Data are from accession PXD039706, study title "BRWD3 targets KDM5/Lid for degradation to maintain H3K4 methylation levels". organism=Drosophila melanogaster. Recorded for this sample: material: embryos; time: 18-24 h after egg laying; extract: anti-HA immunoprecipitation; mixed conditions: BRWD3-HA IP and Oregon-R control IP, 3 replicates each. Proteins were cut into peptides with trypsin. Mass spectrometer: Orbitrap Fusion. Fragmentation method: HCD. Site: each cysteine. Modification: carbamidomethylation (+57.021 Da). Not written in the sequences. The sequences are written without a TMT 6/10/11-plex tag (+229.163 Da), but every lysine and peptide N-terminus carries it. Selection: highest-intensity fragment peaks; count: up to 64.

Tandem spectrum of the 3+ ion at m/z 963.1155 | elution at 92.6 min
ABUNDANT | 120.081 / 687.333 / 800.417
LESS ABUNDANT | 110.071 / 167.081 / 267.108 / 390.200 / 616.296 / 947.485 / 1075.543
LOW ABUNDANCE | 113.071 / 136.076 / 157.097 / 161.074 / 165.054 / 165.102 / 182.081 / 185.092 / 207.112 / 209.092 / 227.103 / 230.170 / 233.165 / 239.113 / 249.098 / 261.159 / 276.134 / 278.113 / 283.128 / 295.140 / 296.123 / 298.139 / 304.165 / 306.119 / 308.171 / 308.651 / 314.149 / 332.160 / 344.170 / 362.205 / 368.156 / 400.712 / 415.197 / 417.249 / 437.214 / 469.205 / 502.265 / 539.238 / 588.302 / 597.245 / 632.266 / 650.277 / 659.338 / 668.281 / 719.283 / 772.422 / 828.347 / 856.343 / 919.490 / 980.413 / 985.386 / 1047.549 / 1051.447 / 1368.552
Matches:
1. CPEALFQPSFLGMEACGIHETTY, probability 0.99
Elemental formula: C125[13C]4H192N29[15N]O39S3; Theoretical neutral mass: 2886.3230 Da; Intensity explained: 90%; Backbone bonds with an ion: 12 of 22; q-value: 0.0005; Protein's organism: Drosophila melanogaster; Neutral mass: 2886.325 Da; Termini: one end was not made by the enzyme; Order taken from the database: P2-E3, P8-L11, G12-E14, C16-I18, H19-T21
Matched peaks:
110.071: immonium H
120.081: immonium F
136.076: immonium Y
157.097: internal-PS-CO
167.081: internal-PS-H2O
182.081: y1
185.092: internal-PS
209.092: internal-PE-H2O
227.103: internal-PE
230.170: intact tag
233.165: internal-LF-CO
239.113: internal-HE-CO
249.098: internal-HE-H2O
261.159: internal-LF
267.108: internal-HE
276.134: internal-FQ
283.128: y2
298.139: internal-PEA
308.171: internal-GIH
314.149: internal-PSF-H2O
332.160: internal-PSF
362.205: a1
368.156: internal-HET
390.200: b1
437.214: internal-GIHE
469.205: internal-HETT
502.265: internal-PSFLG
588.302: a3
616.296: b3
632.266: y5-H2O
650.277: y5
659.338: a4
687.333: b4
772.422: a5
800.417: b5
919.490: a6
947.485: b6
980.413: y8
1047.549: a7
1051.447: y9
1075.543: b7
1368.552: y12